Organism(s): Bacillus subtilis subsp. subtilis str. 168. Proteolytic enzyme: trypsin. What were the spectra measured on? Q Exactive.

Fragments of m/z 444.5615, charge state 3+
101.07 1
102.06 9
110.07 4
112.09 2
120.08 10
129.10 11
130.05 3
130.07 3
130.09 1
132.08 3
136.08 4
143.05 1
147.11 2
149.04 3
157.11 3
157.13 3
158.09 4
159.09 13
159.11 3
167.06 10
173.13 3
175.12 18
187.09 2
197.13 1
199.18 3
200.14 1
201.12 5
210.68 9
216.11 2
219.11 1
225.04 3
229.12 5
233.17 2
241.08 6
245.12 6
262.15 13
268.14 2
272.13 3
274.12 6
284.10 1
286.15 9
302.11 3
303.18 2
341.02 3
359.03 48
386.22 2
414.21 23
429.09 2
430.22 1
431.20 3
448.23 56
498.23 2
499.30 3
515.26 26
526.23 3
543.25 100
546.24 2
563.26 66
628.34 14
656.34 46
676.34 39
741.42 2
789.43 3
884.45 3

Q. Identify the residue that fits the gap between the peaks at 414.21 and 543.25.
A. gap=129.04; residue=glutamate (E); residue mass=129.04

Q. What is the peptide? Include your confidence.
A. REQELLDWSR
Reliability: 0.99

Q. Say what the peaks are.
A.
* 101.07 = immonium Q
* 102.06 = immonium E
* 112.09 = immonium R-NH3
* 157.11 = y1-H2O
* 158.09 = y1-NH3
* 159.09 = immonium W
* 175.12 = y1
* 201.12 = int LD-CO
* 216.11 = y3-NH3^2
* 229.12 = int LD
* 245.12 = y2-NH3
* 262.15 = y2
* 268.14 = b2-H2O
* 272.13 = b4^2
* 274.12 = int WS
* 286.15 = b2
* 302.11 = int DW
* 386.22 = a3
* 414.21 = b3
* 430.22 = y3-H2O
* 431.20 = y3-NH3
* 448.23 = y3
* 515.26 = y8-NH3^2
* 526.23 = b4-NH3
* 543.25 = b4
* 546.24 = y4-NH3
* 563.26 = y4
* 628.34 = a5
* 656.34 = b5
* 676.34 = y5
* 789.43 = y6
* 884.45 = b7

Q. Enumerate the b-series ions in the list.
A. b2, b3, b4, b5 and b7.

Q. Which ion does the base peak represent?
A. Ion: b4. m/z: 543.25. Corresponds to the first 4 residues (REQE), charge 1+.